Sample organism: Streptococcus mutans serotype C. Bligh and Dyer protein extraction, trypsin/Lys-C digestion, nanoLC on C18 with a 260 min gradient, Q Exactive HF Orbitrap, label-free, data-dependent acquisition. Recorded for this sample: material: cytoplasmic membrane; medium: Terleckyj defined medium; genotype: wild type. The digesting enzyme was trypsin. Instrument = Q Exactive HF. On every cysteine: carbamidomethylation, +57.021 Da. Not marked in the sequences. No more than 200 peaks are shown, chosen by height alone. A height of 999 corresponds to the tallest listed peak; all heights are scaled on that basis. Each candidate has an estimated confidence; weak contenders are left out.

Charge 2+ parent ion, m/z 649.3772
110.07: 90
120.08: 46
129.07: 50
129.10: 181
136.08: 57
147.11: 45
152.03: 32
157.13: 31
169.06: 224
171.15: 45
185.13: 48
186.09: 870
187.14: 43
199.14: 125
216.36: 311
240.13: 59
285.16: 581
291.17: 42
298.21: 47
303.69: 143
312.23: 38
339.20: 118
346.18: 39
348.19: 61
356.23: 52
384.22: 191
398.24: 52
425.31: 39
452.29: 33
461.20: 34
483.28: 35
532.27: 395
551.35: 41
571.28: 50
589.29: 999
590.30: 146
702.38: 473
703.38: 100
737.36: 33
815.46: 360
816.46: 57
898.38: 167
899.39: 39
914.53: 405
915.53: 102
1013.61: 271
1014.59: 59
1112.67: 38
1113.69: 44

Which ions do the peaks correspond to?
147.11 y1+ +K; 291.17 y3+ +SG; 348.19 y4+ +G; 532.27 y6+ +PS; 589.29 y7+ +G; 702.38 y8+ +L; 815.46 y9+ +L; 914.53 y10+ +V; 1112.67 y12+ +VV; 186.09 b2+ +GQ; 285.16 b3+ +V; 384.22 b4+ +V; 129.10 y1-H2O+; 571.28 y7-H2O+; 169.06 b2-NH3+; 356.23 a4+; 171.15 VV-CO internal; 199.14 VV internal; 298.21 VVV internal; 312.23 VVL internal; 425.31 VVLL internal; 590.30 y7+ isotope; 703.38 y8+ isotope; 816.46 y9+ isotope

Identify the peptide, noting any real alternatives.
GQVVVLLGPSGSGK
Confidence in the match: 99%
Next best: none

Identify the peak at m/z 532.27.
Assignment for m/z 532.27: y6+, i.e. the last 6 residues (PSGSGK), charge 1+.

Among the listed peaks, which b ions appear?
b2, b3 and b4.